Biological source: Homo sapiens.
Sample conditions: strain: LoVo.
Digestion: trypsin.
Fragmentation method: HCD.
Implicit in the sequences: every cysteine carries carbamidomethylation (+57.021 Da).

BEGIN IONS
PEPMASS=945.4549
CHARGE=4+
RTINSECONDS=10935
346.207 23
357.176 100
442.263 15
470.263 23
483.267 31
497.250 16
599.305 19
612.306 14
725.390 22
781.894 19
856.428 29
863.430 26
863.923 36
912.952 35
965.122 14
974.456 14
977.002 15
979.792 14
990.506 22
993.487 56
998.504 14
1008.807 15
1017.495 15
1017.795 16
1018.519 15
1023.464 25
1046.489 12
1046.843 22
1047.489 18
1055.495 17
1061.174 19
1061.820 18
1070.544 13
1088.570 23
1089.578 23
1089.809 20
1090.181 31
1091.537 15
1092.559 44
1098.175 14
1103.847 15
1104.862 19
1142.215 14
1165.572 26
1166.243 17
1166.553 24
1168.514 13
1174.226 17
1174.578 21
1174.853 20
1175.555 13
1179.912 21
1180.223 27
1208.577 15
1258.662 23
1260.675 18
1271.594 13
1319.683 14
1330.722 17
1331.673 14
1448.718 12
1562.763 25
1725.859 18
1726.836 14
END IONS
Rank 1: IENLELMSQHGCNAWK[Carbamyl]VYNENLVHMIEHAQK
Conf.: 98%
Competing matches: none close
Mods: carbamylation on K16 | Chemical formula: C163H252N48O50S3 | Monoisotopic mass: 3777.7814 Da | Precursor mass error: +2.4 ppm | Bond coverage: 17 of 30 | Protein's organism: Homo sapiens | Observed mass: 3777.790 Da
Explained peaks: 357.176 = b3; 993.487 = y8; 1092.559 = y9; 912.952 = y15 2+; 483.267 = y4; 856.428 = y7; 863.430 = y14 2+; 1562.763 = y13; 346.207 = y3; 470.263 = b4; 725.390 = y6; 781.894 = y13 2+; 599.305 = b5; 1725.859 = y14; 497.250 = y8 2+; 1091.537 = y17 2+; 1103.847 = y27 3+; 442.263 = a4; 612.306 = y5; 998.504 = y16 2+; 1319.683 = y11; 1175.555 = y19-NH3 2+; 1448.718 = y12